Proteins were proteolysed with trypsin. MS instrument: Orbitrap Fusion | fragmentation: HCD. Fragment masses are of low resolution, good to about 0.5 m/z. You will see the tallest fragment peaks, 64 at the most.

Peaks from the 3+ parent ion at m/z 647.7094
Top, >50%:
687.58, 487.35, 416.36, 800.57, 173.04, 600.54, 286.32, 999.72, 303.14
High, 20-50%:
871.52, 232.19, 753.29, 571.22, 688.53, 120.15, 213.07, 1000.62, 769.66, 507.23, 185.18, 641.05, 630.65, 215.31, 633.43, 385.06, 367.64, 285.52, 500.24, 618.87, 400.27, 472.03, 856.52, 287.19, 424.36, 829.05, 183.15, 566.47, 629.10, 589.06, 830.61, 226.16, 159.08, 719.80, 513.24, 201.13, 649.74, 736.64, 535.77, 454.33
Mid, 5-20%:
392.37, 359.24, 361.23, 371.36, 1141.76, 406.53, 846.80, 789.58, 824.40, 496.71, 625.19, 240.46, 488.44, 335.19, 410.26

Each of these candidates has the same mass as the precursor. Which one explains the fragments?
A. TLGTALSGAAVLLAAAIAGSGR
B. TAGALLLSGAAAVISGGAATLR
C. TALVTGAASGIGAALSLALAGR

It's C: TALVTGAASGIGAALSLALAGR. b and y ions with a match: 5 for A, 2 for B and 18 for C.

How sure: firm
Peaks accounted for: 232.19 (y2), 303.14 (y3), 416.36 (y4), 487.35 (y5), 600.54 (y6), 687.58 (y7), 800.57 (y8), 871.52 (y9), 629.10 (y14^2+), 173.04 (b2), 286.32 (b3), 535.77 (b13^2+), 1141.76 (b14), 571.22 (b14^2+), 846.80 (b20-H2O^2+), 472.03 (b11^2+ or y10^2+), 500.24 (y11^2+ or b12^2+), 999.72 (y11 or b12), 488.44 (y5 13C), 688.53 (y7 13C)